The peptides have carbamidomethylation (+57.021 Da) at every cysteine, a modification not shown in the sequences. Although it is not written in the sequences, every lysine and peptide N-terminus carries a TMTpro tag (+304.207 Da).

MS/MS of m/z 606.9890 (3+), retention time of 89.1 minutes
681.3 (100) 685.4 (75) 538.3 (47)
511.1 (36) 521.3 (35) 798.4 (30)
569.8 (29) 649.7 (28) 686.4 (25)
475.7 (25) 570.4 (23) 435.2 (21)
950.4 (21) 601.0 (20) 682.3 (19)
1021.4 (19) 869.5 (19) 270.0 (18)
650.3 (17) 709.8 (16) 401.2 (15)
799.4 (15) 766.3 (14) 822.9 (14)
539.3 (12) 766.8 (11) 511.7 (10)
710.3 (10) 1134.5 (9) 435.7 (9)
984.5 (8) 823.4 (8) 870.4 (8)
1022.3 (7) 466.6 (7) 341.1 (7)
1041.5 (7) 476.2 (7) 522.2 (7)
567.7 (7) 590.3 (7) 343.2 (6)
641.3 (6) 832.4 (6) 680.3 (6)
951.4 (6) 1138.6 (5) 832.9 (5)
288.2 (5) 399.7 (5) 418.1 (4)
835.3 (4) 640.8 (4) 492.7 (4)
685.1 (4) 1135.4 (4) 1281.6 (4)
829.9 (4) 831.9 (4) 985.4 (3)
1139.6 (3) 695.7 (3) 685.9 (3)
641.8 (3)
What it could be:
1. TDCPGDALFHLLR [very strong, 99%]
Modifications: only the fixed ones | Elemental formula: C74[13C]7H128N20[15N]2O23S | Precursor error: +1.8 ppm | Bond coverage: 11 of 12 | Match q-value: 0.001 | Measured neutral mass: 1817.945 Da | Order not fixed by the main ion series: T1-D2
Fragment ions: 288.2 y2+ | 401.2 y3+ | 538.3 y4+ | 685.4 y5+ | 343.2 y5++ | 798.4 y6+ | 399.7 y6++ | 869.5 y7+ | 435.2 y7++ | 984.5 y8+ | 492.7 y8++ | 1041.5 y9+ | 1138.6 y10+ | 569.8 y10++ | 649.7 y11++ | 681.3 b3+ | 835.3 b5+ | 950.4 b6+ | 475.7 b6++ | 1021.4 b7+ | 511.1 b7++ | 1134.5 b8+ | 567.7 b8++ | 1281.6 b9+ | 709.8 b10++ | 766.3 b11++ | 822.9 b12++ | 466.6 b6-H2O++ | 521.3 b2+ or y9++ | 601.0 p-H2O+++ | 539.3 y4+ iso1 | 682.3 b3+ iso1 | 799.4 y6+ iso1 | 870.4 y7+ iso1 | 951.4 b6+ iso1 | 985.4 y8+ iso1 | 1022.3 b7+ iso1 | 1135.4 b8+ iso1 | 1139.6 y10+ iso1

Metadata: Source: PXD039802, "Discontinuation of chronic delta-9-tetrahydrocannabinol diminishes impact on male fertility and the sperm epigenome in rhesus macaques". The material is from Macaca mulatta. Proteins were digested with trypsin. The mass spectrometer used for acquisition was Orbitrap Fusion. Low-resolution MS/MS; allow 0.5 m/z on fragment masses.